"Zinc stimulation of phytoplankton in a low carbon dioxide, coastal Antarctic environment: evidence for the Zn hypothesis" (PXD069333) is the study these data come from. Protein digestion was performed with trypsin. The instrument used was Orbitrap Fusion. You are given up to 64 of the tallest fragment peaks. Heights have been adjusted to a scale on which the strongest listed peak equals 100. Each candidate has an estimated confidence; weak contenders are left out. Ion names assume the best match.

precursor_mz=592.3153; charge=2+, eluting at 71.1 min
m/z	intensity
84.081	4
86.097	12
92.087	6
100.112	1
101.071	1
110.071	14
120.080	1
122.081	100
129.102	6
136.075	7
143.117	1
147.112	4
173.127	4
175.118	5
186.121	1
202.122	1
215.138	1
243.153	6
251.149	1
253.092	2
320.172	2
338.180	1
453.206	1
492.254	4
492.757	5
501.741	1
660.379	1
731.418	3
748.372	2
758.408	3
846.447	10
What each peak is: 175.118: y1 +R, 660.379: y5, 731.418: y6 +A, 846.447: y7 +D, 492.254: y8²⁺ +H, 338.180: b3 +SLH, 453.206: b4 +D, 320.172: b3-H2O, 173.127: a2, 86.097: immonium L/I, 110.071: immonium H, 492.757: y8²⁺ 13C
Rank 1: SLHDALC(pam)VVR (confidence 0.60)
Precursor neutral mass: 1182.616 Da